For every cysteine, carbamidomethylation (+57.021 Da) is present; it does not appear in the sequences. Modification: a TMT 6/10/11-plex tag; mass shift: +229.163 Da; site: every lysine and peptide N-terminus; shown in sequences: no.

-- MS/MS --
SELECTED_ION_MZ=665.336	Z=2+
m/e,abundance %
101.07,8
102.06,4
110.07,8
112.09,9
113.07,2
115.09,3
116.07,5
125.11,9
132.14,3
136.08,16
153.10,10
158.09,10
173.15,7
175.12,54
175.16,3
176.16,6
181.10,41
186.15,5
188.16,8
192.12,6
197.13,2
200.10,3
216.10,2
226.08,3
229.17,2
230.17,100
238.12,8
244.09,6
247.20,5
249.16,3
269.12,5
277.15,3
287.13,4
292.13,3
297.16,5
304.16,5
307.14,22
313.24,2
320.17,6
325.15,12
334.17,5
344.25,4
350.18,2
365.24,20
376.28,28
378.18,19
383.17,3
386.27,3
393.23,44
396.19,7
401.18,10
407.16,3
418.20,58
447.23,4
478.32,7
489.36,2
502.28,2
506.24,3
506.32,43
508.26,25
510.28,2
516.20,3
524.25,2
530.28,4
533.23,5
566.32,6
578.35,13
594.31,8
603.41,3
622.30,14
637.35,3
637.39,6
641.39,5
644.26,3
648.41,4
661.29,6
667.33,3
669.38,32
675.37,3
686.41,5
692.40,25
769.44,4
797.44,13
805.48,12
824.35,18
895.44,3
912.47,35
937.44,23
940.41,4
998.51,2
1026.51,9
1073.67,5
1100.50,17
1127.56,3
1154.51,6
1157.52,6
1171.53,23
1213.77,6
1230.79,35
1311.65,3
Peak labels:
101.07	immonium Q
102.06	immonium E
112.09	immonium R-NH3
136.08	immonium Y
158.09	y1-NH3
175.12	y1
230.17	whole tag
287.13	y2-NH3
304.16	y2
365.24	a1
393.23	b1
401.18	y3-NH3
407.16	internal YQD
418.20	y3
478.32	a2
506.32	b2
516.20	y4-NH3
533.23	y4
641.39	a3
644.26	y5-NH3
661.29	y5
669.38	b3
769.44	a4
797.44	b4
824.35	y6
895.44	b5-NH3
912.47	b5
937.44	y7
998.51	a6
1026.51	b6
Shortlist:
1. YLYQDNER (confidence 0.99)
PTMs: only the fixed ones
Intensity explained: 51%
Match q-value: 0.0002
Residues whose order the peaks leave open: none

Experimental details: Derived from Staphylococcus aureus. Sample conditions: tmt mix: ticagrelor doses and temperatures (2D thermal proteome profiling). Enzyme: trypsin. The peptides were measured on Q Exactive.